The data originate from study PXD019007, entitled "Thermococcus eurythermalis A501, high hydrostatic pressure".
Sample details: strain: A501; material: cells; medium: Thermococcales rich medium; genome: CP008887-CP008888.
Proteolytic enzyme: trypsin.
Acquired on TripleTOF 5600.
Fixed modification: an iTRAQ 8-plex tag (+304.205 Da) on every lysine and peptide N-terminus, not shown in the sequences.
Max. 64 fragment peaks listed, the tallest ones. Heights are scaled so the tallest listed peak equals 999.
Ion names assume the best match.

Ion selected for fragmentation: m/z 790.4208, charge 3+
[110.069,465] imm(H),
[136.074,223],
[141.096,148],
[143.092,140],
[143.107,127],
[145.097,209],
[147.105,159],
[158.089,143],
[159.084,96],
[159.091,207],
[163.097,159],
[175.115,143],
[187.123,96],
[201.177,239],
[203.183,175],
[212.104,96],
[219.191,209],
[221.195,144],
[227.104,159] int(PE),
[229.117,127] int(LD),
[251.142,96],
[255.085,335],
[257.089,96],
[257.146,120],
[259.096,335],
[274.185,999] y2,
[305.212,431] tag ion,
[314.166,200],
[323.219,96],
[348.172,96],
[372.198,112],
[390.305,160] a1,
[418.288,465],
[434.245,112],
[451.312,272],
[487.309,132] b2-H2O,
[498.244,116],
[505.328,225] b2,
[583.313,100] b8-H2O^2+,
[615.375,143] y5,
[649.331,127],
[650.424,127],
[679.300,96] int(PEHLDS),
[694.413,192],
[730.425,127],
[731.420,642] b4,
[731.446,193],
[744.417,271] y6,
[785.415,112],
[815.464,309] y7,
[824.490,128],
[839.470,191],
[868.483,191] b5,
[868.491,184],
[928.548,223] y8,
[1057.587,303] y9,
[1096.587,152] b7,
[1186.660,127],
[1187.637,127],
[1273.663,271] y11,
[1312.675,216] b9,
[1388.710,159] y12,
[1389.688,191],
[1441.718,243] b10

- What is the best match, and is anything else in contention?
  * ISPEHLDSEELAEIIDVR [secure]